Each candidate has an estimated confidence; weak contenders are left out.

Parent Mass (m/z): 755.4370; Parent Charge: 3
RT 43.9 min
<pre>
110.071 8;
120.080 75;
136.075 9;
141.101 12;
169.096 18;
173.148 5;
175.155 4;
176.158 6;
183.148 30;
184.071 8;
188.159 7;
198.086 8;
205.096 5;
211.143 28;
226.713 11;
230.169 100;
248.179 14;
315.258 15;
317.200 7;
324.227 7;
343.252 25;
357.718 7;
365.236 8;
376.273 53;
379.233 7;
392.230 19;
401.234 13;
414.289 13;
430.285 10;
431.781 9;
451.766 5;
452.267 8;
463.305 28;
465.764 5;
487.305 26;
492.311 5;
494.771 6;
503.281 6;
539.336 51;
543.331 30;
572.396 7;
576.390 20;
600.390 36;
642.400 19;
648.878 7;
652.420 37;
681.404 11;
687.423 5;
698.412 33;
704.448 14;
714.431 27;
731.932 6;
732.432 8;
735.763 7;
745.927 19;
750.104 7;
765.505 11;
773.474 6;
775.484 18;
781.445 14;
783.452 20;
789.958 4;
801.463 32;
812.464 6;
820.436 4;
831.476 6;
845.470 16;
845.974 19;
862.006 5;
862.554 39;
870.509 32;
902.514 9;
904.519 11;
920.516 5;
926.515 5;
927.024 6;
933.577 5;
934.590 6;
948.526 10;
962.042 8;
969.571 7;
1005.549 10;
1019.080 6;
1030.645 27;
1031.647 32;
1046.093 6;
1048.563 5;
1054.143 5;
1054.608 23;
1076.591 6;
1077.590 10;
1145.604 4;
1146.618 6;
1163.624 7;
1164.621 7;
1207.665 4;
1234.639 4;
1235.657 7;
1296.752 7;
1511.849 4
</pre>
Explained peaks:
  120.080 Imm-F
  136.075 Imm-Y
  230.169 cleaved tag
  317.200 b1
  324.227 int(PLL)
  376.273 y1
  379.233 int(PAPL)
  430.285 b2
  431.781 y5²⁺
  487.305 b3
  492.311 int(PAPLL)
  539.336 y2
  572.396 a4
  600.390 b4
  652.420 y3
  714.431 b5
  732.432 y12²⁺
  765.505 y4
  773.474 a6
  783.452 b6-H2O
  801.463 b6
  862.554 y5
  948.526 b7
  1005.549 b8
  1030.645 y7
  1031.647 y7 13C
  1076.591 b9
  1145.604 b10-H2O
  1163.624 b10
  1164.621 b10 13C
Matches:
- (+229.16)-SIGINSFGASAPAPLLYK(+229.16), very strong
Cleavages seen: 16 of 17; Precursor neutral mass: 2263.289 Da; Stretches of unproven order: P12-A13

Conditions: Species of origin: Arabidopsis thaliana. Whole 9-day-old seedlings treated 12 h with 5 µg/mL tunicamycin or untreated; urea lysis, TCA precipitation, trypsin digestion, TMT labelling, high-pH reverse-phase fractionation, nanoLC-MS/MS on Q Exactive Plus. Sample conditions: material: whole seedlings. The sample was digested using trypsin. Precursors were fragmented using HCD.